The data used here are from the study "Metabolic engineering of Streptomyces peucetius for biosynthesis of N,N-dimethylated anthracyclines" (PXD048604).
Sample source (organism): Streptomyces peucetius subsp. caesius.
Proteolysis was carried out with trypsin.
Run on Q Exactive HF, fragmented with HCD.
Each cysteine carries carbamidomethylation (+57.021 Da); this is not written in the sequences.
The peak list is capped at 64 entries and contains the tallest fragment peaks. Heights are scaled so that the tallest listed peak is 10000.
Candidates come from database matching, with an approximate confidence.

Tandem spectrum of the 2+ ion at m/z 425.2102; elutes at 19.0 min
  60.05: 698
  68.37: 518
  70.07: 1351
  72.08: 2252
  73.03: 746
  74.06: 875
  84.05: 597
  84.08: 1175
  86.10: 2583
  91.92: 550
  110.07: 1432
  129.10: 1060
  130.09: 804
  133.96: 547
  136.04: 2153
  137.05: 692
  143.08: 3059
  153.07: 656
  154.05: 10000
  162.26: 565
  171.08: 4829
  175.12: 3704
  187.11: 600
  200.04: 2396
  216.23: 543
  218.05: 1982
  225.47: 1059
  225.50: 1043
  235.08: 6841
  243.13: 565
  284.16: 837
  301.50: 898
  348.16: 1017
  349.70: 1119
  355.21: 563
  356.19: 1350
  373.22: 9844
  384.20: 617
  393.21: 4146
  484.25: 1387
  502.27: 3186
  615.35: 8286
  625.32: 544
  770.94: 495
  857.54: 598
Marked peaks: 373.22 (y3+), 615.35 (y5+), 235.08 (b2+), 171.08 (b2-CH4SO+), 393.21 (parent-CH4SO++), 175.12 (y1+), 502.27 (y4+), 86.10 (L/I immonium), 484.25 (y4-H2O+), 70.07 (P immonium), 356.19 (y3-NH3+), 348.16 (b3+), 74.06 (T immonium), 284.16 (b3-CH4SO+), 60.05 (a1+), 84.05 (E-H2O immonium), 243.13 (internal LE), 355.21 (y3-H2O+)
Peptide: SM(+15.99)LEPTR
Estimated probability: 99%
Could also be: nothing close
Mods: oxidation on M2; Chemical formula: C34H60N10O13S; Calculated monoisotopic mass: 848.4062 Da; Precursor error: -0.4 ppm; Cleavages seen: 4 of 6; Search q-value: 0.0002; Measured neutral mass: 848.406 Da